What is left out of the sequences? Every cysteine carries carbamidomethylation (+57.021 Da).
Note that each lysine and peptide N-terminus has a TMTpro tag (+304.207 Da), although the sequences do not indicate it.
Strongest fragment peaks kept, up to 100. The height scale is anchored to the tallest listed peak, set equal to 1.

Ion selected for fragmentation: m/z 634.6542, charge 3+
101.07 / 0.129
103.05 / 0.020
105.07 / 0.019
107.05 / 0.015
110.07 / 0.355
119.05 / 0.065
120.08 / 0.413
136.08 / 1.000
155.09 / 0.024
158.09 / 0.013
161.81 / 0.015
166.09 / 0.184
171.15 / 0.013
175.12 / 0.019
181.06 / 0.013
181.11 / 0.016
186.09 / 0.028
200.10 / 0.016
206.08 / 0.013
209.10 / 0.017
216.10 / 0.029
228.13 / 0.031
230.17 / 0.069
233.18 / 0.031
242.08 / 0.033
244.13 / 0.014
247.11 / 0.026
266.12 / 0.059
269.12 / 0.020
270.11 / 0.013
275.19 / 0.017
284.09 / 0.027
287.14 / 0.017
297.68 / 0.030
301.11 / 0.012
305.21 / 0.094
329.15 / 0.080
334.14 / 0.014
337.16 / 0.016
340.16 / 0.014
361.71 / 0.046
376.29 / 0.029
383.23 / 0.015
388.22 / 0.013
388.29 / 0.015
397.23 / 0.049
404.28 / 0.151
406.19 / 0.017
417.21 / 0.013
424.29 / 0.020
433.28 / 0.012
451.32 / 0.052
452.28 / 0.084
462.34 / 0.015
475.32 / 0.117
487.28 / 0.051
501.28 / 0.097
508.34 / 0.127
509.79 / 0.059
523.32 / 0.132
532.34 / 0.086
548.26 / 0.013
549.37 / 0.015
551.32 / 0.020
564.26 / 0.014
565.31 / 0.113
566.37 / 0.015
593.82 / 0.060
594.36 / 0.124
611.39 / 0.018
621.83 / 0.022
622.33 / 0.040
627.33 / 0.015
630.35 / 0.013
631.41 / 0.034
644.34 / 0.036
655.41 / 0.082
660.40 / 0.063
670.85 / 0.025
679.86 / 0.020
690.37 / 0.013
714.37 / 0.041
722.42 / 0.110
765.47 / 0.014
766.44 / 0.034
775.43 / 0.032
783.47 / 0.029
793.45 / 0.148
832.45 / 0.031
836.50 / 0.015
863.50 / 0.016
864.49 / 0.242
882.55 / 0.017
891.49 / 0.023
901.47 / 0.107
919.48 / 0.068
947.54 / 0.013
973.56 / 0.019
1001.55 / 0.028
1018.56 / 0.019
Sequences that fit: {"FAAQAAHQGTASQYF": "99%"}
Elemental formula: C80[13C]7H125N21[15N]2O25
Error: +0.8 ppm
Bonds covered: 13 of 14
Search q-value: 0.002
Protein match: Copine-1 (CPNE1, Q99829)
Taxon: Homo sapiens
Measured neutral mass: 1900.941 Da
Peptide ends: one end was not made by the enzyme
Residues whose order the peaks leave open: S12-Q13
Labelled peaks: 166.09 (y1), 329.15 (y2), 452.28 (b1), 523.32 (b2), 594.36 (b3), 722.42 (b4), 793.45 (b5), 864.49 (b6), 1001.55 (b7), 501.28 (b7++), 565.31 (b8++), 593.82 (b9++), 644.34 (b10++), 679.86 (b11++), 670.85 (b11-H2O++), 714.37 (b12-H2O++), 424.29 (a1), 566.37 (a3), 158.09 (internal QG-CO), 181.11 (internal AH-CO), 186.09 (internal QG), 200.10 (internal AQ), 209.10 (internal AH), 216.10 (internal SQ), 266.12 (internal HQ), 269.12 (internal QGT-H2O), 287.14 (internal QGT), 337.16 (internal AHQ), 101.07 (imm. Q), 110.07 (imm. H), 120.08 (imm. F), 136.08 (imm. Y), 305.21 (whole tag)

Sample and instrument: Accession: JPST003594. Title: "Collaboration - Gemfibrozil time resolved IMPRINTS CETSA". Organism: Homo sapiens. Time-resolved IMPRINTS-CETSA (thermal shift proteomics) study of PC3 prostate cancer cells treated with 1 mM gemfibrozil, to find proteins whose thermal stability changes over time after treatment. DMSO control and four treatment times (30 min, 2 h, 6 h, 12 h) in three biological replicates were TMT16-multiplexed per heating temperature and fractionated before LC-MS. Sample details: strain: PC3; fraction: 12. Enzymatic digestion was performed using trypsin. The peptide ions were fragmented by HCD; the mass spectrometer was Q Exactive.